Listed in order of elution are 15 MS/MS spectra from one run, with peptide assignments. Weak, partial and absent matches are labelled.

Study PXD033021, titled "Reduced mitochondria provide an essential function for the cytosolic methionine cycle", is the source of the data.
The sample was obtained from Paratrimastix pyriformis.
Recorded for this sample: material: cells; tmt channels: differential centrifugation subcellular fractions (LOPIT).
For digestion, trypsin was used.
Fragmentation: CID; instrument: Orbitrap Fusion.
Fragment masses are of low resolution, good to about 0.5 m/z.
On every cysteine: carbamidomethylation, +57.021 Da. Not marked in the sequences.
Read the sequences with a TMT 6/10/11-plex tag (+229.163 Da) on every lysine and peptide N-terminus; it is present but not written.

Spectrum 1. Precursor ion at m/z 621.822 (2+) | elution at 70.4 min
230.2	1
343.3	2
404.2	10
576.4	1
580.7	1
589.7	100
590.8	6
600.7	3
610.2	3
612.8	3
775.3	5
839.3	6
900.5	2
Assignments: 404.2 [y4], 839.3 [b5], 612.8 [precursor-H2O++], 343.3 [b1]
Top candidate: LFSM[Oxidation]DASAR - 70% or something unlisted - 30%

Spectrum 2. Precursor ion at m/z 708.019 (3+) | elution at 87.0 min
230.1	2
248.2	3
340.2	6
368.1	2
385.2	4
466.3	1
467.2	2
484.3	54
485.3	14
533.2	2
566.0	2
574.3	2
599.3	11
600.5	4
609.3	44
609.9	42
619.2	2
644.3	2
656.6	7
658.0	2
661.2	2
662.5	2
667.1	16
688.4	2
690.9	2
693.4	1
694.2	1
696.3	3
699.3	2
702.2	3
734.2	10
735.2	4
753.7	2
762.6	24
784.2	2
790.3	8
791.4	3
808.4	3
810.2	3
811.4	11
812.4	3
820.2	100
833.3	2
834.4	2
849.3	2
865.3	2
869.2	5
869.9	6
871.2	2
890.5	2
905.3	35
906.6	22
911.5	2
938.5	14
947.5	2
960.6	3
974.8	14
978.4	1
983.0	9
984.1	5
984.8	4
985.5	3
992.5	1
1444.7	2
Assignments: 820.2 [b12++], 484.3 [y4], 609.3 [y10++], 905.3 [b6], 762.6 [b11++], 667.1 [y11++], 485.3 [y4 13C], 974.8 [b15++], 599.3 [y5], 811.4 [y7], 790.3 [b5], 869.2 [b13++], 385.2 [y3], 791.4 [b5 13C], 812.4 [y7 13C], 702.2 [precursor-H2O+++], 644.3 [b4-NH3], 368.1 [y3-NH3], 574.3 [b3]
Top candidate: ASWSEN[Deamidated]SYRPDDVPLR - 99%
Elemental formula: C90[13C]4H141N24[15N]O31
Calculated mass: 2121.0330 Da
Protein's organism: Paratrimastix pyriformis
Order not shown by the fragments: A1-W3, S4-E5, S7-R9, P10-D11, P14-L15

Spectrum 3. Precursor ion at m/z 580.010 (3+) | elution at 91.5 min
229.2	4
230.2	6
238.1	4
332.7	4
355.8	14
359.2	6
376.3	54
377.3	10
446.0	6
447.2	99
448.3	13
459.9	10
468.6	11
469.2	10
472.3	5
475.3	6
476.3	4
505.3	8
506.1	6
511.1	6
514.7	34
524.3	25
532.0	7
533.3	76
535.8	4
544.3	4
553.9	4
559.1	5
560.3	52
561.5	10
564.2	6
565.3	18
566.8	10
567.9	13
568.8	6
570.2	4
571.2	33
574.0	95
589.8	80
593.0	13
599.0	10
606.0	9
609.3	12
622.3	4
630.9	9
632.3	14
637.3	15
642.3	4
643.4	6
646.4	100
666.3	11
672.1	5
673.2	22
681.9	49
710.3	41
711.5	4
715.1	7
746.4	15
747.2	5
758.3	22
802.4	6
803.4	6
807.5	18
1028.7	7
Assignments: 646.4 [b9++], 447.2 [y2], 574.0 [precursor-H2O+++], 589.8 [b8++], 533.3 [b7++], 376.3 [y1], 560.3 [y3], 681.9 [b10++], 710.3 [b4], 514.7 [y7++], 524.3 [b7-H2O++], 807.5 [b5], 565.3 [y8++], 637.3 [b9-H2O++], 355.8 [b4++], 448.3 [y2 13C], 609.3 [b3], 468.6 [b6++], 459.9 [b6-H2O++], 561.5 [y3 13C], 377.3 [y1 13C], 1028.7 [y7], 802.4 [y5], 472.3 [b2], 711.5 [b4 13C]
Top candidate: ELHTPEELLAK - 99%
Elemental formula: C73[13C]8H134N16[15N]2O23
Calculated mass: 1737.0078 Da
Protein's organism: Paratrimastix pyriformis
Specificity: one end was not made by the enzyme
Order not shown by the fragments: E1-L2

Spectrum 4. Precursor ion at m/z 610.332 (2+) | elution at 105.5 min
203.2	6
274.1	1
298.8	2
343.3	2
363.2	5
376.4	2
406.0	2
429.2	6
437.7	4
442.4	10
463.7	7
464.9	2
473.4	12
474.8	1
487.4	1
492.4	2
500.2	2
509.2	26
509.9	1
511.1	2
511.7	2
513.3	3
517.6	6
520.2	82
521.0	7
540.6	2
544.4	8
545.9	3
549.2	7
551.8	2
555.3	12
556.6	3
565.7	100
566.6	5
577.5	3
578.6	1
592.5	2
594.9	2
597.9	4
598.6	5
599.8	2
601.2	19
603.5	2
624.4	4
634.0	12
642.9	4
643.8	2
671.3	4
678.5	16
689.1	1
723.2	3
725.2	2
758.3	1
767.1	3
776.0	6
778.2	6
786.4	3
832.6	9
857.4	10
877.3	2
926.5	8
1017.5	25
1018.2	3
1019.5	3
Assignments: 1017.5 [b8], 601.2 [precursor-H2O++], 857.4 [b7], 442.4 [b2], 549.2 [y5], 203.2 [y2], 363.2 [y3], 671.3 [b5], 786.4 [b6], 513.3 [b3]
Top candidate: LVAGTDACLA - 99%
Elemental formula: C49[13C]4H91N12[15N]O17S
Calculated mass: 1218.6481 Da
Protein's organism: Paratrimastix pyriformis
Specificity: one end was not made by the enzyme
Order not shown by the fragments: L1-V2, G4-T5, L9-A10

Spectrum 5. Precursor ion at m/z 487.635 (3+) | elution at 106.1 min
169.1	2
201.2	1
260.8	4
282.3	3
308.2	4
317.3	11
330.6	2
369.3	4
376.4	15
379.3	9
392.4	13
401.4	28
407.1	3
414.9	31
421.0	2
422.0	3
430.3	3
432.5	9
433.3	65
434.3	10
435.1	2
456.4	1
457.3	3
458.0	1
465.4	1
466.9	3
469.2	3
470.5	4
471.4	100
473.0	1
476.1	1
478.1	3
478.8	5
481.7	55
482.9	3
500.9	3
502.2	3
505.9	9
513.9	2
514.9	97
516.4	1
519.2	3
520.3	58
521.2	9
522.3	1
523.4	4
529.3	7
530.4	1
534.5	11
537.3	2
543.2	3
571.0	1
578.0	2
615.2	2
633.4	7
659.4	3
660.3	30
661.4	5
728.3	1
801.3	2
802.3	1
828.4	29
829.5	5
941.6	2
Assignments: 471.4 [b7++], 514.9 [b8++], 433.3 [y2], 520.3 [y3], 481.7 [precursor-H2O+++], 414.9 [b6++], 660.3 [b4], 828.4 [b6], 401.4 [y6++], 376.4 [y1], 392.4 [y6-H2O++], 534.5 [b9-H2O++], 317.3 [y4++ or b1], 434.3 [y2 13C], 505.9 [b8-H2O++], 379.3 [b5++], 521.2 [y3 13C], 529.3 [b3], 633.4 [y4], 661.4 [b4 13C], 829.5 [b6 13C], 260.8 [y3++], 502.2 [y3-H2O], 466.9 [y7++], 543.2 [b9++], 430.3 [b2], 941.6 [b7], 530.4 [b3 13C]
Top candidate: SLVMPALSGK - 99%
Elemental formula: C60[13C]8H119N13[15N]2O17S
Calculated mass: 1459.8838 Da
Protein's organism: Paratrimastix pyriformis
Specificity: one end was not made by the enzyme
Order not shown by the fragments: S1-L2

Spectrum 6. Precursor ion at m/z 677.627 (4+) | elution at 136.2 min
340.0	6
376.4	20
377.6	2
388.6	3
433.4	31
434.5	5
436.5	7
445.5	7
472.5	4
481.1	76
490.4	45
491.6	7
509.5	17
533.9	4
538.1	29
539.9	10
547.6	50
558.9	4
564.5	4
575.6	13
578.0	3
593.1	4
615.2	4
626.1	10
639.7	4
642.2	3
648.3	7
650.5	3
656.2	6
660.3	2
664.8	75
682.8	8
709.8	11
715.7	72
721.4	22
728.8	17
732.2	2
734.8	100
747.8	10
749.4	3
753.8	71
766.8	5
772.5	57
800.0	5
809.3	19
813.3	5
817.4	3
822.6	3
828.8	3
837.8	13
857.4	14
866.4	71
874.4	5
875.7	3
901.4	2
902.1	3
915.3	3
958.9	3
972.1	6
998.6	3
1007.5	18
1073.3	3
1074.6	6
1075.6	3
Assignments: 664.8 [b12++], 547.6 [y4], 490.4 [y3], 433.4 [y2], 721.4 [b13++], 376.4 [y1], 1007.5 [b19++], 575.6 [b3], 972.1 [b18++], 434.5 [y2 13C], 822.6 [b15++]
Top candidate: MTIVTN[Deamidated]AGGPGVLTTDALAM[Oxidation]GGGK - 60% or something unlisted - 40%

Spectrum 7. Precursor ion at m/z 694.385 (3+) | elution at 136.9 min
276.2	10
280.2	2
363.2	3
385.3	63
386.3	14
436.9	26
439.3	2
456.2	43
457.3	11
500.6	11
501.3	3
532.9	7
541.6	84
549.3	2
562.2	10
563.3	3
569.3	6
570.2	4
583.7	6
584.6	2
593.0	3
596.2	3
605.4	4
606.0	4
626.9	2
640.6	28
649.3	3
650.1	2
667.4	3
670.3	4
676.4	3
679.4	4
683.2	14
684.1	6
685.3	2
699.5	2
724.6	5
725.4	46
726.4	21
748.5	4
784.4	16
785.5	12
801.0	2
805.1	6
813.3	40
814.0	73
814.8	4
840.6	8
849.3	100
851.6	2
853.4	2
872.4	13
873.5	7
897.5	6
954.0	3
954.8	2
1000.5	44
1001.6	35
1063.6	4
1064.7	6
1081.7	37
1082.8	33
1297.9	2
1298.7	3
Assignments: 849.3 [b14++], 541.6 [y10++], 385.3 [y3], 725.4 [b5], 1000.5 [b7], 456.2 [y4], 813.3 [b13++], 1081.7 [y10], 1001.6 [b7 13C], 640.6 [b10-H2O++], 436.9 [b6++], 726.4 [b5 13C], 784.4 [y7], 386.3 [y3 13C], 872.4 [b6], 457.3 [y4 13C], 562.2 [b4], 873.5 [b6 13C], 897.5 [y8], 569.3 [y5], 605.4 [y11++], 1063.6 [y10-H2O], 563.3 [b4 13C], 954.0 [b16++], 649.3 [b10++], 549.3 [b8++], 439.3 [y4-NH3]
Top candidate: GFGAYFQPSITNIAPIR - 99%
Elemental formula: C95[13C]4H150N23[15N]O25
Calculated mass: 2080.1309 Da
Protein's organism: Paratrimastix pyriformis
Specificity: one end was not made by the enzyme
Order not shown by the fragments: G1-A4, T11-N12, P15-I16

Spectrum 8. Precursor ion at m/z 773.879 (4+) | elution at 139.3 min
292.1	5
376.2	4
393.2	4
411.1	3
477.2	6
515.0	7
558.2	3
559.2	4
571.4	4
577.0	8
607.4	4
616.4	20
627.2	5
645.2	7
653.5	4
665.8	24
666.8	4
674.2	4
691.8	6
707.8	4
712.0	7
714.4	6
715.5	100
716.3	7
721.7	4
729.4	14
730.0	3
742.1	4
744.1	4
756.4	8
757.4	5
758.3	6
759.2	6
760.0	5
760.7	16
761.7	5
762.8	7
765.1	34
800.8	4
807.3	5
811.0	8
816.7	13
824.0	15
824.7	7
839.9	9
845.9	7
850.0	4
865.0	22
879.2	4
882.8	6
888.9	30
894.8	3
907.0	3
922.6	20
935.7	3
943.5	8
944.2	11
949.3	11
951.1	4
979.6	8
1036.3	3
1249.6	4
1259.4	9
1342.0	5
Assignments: 715.5 [b9++], 665.8 [b8++], 865.0 [b11++], 922.6 [b12++], 616.4 [b7++], 979.6 [b14++], 645.2 [y5], 627.2 [y5-H2O], 393.2 [y3-H2O], 1249.6 [y11], 951.1 [b13++], 411.1 [y3], 558.2 [y4]
Top candidate: EAEKEADVVIWDGGNNDFSFYQT - 99%
Elemental formula: C133[13C]8H204N30[15N]2O46
Calculated mass: 3091.4817 Da
Protein's organism: Paratrimastix pyriformis
Specificity: one end was not made by the enzyme
Order not shown by the fragments: E1-D7, I10-W11, N15-F18, Y21-T23

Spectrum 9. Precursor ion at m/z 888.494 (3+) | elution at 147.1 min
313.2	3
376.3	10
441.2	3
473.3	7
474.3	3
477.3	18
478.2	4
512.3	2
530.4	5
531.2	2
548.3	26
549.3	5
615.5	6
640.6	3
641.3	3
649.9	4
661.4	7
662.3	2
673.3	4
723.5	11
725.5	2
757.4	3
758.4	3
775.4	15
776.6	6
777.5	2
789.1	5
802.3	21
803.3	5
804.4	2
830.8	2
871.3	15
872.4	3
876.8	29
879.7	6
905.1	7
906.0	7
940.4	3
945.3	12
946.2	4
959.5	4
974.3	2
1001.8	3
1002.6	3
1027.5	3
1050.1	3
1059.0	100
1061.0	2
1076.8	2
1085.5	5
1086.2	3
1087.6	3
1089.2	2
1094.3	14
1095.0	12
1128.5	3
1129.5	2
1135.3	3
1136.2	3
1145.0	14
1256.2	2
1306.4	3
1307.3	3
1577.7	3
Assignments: 1059.0 [b18++], 548.3 [y3], 802.3 [b6], 477.3 [y2], 775.4 [y5], 1094.3 [b19++], 1145.0 [b20++], 945.3 [b16++], 723.5 [b12-H2O++], 376.3 [y1], 661.4 [y4], 776.6 [y5 13C], 549.3 [y3 13C], 530.4 [y3-H2O], 803.3 [b6 13C], 959.5 [y7], 478.2 [y2 13C], 673.3 [b5], 649.9 [b11-H2O++], 1087.6 [y8], 1128.5 [b9], 757.4 [y5-H2O], 1129.5 [b9 13C], 531.2 [y3-H2O 13C], 662.3 [y4 13C]
Top candidate: GN[Deamidated]TGLEPTQTSFLQALNIATK - 90%
Elemental formula: C112[13C]8H197N27[15N]2O38
Calculated mass: 2662.4583 Da
Protein's organism: Paratrimastix pyriformis
Order not shown by the fragments: G1-L5, P7-Q9, T10-L13, A15-L16

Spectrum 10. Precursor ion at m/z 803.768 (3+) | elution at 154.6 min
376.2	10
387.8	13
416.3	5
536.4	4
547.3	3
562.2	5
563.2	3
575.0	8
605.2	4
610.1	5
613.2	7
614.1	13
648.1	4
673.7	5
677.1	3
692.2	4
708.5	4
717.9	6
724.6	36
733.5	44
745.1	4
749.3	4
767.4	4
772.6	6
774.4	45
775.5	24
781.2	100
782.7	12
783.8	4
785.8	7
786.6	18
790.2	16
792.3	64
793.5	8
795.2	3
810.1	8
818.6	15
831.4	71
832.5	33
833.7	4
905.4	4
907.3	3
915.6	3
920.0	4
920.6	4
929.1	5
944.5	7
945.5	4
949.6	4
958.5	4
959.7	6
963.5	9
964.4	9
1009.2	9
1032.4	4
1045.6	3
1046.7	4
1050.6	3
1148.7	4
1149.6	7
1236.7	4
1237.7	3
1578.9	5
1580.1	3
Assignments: 781.2 [b12-H2O++], 831.4 [y5], 774.4 [y4], 733.5 [b11++], 832.5 [y5 13C], 775.5 [y4 13C], 790.2 [b12++], 818.6 [b13++], 387.8 [y4++], 376.2 [y1], 963.5 [b7], 944.5 [y6], 562.2 [y2], 1578.9 [b12], 1236.7 [b9], 1050.6 [b8], 915.6 [b15-H2O++], 1237.7 [b9 13C], 547.3 [b3], 1045.6 [y7], 1580.1 [b12 13C]
Top candidate: FGITN[Deamidated]SLSWQTLGPDWK - 95%
Elemental formula: C107[13C]8H171N23[15N]2O31
Calculated mass: 2408.2782 Da
Protein's organism: Paratrimastix pyriformis
Order not shown by the fragments: F1-I3, T4-L7, P14-D15

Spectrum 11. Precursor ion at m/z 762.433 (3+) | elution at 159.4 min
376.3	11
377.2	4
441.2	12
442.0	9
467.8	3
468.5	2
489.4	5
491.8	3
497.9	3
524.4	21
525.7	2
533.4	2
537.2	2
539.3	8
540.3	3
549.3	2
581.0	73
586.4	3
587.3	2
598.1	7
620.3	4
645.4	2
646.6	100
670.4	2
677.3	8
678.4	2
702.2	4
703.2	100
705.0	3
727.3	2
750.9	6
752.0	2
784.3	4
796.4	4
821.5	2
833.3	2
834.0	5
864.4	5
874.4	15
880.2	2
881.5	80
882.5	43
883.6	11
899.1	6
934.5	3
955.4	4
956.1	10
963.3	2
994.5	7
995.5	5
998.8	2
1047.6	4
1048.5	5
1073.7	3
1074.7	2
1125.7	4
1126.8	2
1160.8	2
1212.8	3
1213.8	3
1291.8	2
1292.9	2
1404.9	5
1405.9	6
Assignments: 646.6 [b10++], 703.2 [b11++], 881.5 [y5], 581.0 [b9++], 882.5 [y5 13C], 524.4 [b8++], 874.4 [b14++], 441.2 [y5++], 376.3 [y1], 539.3 [y2], 994.5 [y6], 1404.9 [b11], 995.5 [y6 13C], 864.4 [y5-NH3], 1125.7 [y7], 1047.6 [b8], 934.5 [b7], 540.3 [y2 13C], 1126.8 [y7 13C], 549.3 [b3], 821.5 [b6], 670.4 [y3], 1291.8 [b10]
Top candidate: FTASQGLLLMIPNMYK - 99%
Elemental formula: C100[13C]8H175N21[15N]2O26S2
Calculated mass: 2284.2729 Da
Specificity: one end was not made by the enzyme
Order not shown by the fragments: F1-A3, S4-G6, P12-N13

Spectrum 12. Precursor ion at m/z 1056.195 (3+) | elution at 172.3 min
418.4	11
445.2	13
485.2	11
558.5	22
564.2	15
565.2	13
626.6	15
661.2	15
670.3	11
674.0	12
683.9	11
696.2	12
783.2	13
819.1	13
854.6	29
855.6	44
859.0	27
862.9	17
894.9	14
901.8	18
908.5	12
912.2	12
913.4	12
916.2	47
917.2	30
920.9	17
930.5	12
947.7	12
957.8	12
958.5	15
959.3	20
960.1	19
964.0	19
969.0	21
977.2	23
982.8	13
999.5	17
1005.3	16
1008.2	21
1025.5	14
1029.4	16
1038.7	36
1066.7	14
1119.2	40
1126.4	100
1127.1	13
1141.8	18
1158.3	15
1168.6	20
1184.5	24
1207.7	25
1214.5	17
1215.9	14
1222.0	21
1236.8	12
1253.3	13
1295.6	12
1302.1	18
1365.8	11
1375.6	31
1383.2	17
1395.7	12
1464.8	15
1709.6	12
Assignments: 1126.4 [b20++], 916.2 [y7], 1375.6 [b24++], 917.2 [y7 13C], 854.6 [b7], 977.2 [b17++], 558.5 [b4], 901.8 [y16++], 1302.1 [b23++], 1214.5 [y10], 862.9 [b15++], 1005.3 [b18++], 1029.4 [y8], 1464.8 [b12], 445.2 [b3], 696.2 [y5], 913.4 [b16++], 957.8 [y17++], 1365.8 [b11]
Top candidate: TGGIPAQPWDIVGAMTQGQIGYMFQN[Deamidated]R - 55% or TGGIPAQPWDIVGAMTQGQIGYMFQ[Deamidated]NR - 40%
Protein's organism: Paratrimastix pyriformis

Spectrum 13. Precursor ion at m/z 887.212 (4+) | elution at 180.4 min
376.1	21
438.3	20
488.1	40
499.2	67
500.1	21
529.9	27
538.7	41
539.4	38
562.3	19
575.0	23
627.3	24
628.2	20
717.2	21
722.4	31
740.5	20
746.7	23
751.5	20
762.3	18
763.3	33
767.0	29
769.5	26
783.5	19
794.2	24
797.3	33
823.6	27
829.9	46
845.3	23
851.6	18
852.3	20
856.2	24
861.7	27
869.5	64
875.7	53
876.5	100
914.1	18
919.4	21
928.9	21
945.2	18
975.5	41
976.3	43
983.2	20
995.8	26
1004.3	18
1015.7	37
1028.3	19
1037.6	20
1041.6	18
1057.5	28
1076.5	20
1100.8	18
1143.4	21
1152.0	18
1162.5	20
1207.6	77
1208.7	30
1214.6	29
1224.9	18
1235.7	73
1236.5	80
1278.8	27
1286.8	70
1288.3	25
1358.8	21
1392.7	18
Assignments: 876.5 [b6], 1235.7 [y24++], 499.2 [y5], 975.5 [b7], 763.3 [b5], 1214.6 [b22-H2O++], 1057.5 [y20++], 995.8 [b18++], 1288.3 [b23++], 627.3 [y6], 928.9 [y17++], 500.1 [y5 13C], 1076.5 [b8], 852.3 [y8-H2O], 945.2 [b17++]
Top candidate: TFADVLVTGGQDGSLVVTDLLDETDQQPGLGR - 90%
Elemental formula: C150[13C]4H250N39[15N]O55
Calculated mass: 3544.8100 Da
Protein's organism: Paratrimastix pyriformis
Specificity: one end was not made by the enzyme
Order not shown by the fragments: T1-V5, G9-D12, G13-L15, D19-E23, T24-Q26, P28-R32

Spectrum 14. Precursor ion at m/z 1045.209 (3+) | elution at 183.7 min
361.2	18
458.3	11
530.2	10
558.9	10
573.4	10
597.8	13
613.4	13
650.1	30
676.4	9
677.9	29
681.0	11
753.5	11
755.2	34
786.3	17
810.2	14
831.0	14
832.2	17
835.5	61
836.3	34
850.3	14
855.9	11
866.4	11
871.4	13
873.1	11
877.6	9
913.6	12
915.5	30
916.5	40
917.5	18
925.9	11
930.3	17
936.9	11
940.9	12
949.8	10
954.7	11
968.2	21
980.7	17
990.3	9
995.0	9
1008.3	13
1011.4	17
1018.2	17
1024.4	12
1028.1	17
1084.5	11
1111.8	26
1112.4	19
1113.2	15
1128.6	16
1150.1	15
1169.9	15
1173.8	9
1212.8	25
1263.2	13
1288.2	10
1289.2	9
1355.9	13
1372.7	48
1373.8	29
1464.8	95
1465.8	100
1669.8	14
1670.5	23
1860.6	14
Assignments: 1465.8 [y14 13C], 1464.8 [y14], 835.5 [b13++], 1372.7 [b10], 915.5 [b6], 1373.8 [b10 13C], 1111.8 [b8], 1212.8 [b9], 1112.4 [y10], 1011.4 [b17++], 1113.2 [y10 13C], 1669.8 [b13], 613.4 [y5-H2O], 530.2 [y4]
Top candidate: VWLDTAPVTCPLSPPSAPIATVTSFNY - 90%
Elemental formula: C142[13C]4H222N31[15N]O42S
Calculated mass: 3132.6045 Da
Protein's organism: Paratrimastix pyriformis
Specificity: one end was not made by the enzyme
Order not shown by the fragments: V1-A6, P7-V8, P11-S13, P14-A17, P18-T23, S24-Y27

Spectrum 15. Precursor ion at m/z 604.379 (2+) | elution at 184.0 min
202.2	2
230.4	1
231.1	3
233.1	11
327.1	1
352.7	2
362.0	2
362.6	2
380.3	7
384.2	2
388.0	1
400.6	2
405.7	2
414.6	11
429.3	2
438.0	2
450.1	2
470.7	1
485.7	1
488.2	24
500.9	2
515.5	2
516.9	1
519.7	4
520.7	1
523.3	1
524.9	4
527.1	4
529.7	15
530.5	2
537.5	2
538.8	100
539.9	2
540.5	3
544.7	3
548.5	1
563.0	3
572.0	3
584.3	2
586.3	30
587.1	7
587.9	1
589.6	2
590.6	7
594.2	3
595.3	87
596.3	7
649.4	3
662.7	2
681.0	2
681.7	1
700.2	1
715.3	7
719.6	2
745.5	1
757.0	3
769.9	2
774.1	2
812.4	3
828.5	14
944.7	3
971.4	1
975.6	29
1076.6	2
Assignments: 595.3 [precursor-H2O++], 586.3 [a4], 975.6 [b7], 828.5 [b6], 233.1 [y2], 380.3 [y3], 715.3 [b5], 594.2 [y5], 1076.6 [b8], 362.0 [y3-H2O]
Top candidate: AILSTLFTL - 99%
Elemental formula: C55[13C]4H99N10[15N]O15
Calculated mass: 1206.7427 Da
Protein's organism: Paratrimastix pyriformis
Specificity: one end was not made by the enzyme
Order not shown by the fragments: A1-S4